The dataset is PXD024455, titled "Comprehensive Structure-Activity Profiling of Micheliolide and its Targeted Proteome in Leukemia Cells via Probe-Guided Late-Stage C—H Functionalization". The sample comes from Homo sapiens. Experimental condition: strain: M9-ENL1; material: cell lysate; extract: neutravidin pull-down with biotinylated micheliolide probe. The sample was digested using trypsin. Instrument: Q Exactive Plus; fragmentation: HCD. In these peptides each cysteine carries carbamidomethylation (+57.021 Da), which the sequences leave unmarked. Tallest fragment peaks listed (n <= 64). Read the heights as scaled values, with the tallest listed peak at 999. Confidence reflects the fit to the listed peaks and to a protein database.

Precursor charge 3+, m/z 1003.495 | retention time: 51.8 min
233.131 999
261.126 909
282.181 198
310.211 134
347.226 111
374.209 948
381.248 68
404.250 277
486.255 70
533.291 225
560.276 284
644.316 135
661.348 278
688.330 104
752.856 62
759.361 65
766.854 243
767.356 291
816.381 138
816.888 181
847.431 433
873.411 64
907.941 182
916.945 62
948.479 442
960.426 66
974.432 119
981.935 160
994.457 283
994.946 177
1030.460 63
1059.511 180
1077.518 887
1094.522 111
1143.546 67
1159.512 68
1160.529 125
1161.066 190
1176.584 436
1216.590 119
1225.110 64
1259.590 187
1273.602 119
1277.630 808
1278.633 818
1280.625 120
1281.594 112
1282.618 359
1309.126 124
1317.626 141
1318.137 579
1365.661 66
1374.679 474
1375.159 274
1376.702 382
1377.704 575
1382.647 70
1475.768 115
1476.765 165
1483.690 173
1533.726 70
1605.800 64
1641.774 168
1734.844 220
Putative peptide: unassigned
Observed mass: 3007.463 Da